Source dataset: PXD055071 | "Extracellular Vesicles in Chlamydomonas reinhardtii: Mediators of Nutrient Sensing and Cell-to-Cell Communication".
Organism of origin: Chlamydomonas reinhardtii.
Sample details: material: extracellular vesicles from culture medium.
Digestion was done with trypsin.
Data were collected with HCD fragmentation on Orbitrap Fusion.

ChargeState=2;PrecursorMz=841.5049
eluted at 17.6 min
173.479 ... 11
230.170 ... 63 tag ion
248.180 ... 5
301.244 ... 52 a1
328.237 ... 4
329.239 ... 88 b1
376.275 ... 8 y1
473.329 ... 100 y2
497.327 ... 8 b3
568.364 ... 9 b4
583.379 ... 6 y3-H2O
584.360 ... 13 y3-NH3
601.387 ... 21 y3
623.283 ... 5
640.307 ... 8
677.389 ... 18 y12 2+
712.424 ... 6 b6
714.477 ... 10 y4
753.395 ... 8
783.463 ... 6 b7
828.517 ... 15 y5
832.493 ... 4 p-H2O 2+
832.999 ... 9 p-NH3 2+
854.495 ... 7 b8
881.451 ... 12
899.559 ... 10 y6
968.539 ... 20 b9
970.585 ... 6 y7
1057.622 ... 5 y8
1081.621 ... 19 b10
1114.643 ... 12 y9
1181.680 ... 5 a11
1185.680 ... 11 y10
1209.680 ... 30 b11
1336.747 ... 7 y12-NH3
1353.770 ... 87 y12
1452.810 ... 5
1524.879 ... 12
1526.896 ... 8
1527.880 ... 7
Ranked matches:
1. (+229.16)-VPAAGSAANIQPK(+229.16) [99%]
Elemental formula: C69[13C]8H130N18[15N]2O21 | Precursor error: +1.4 ppm | Bond coverage: 11 of 12 | Species: Chlamydomonas reinhardtii | Observed mass: 1680.995 Da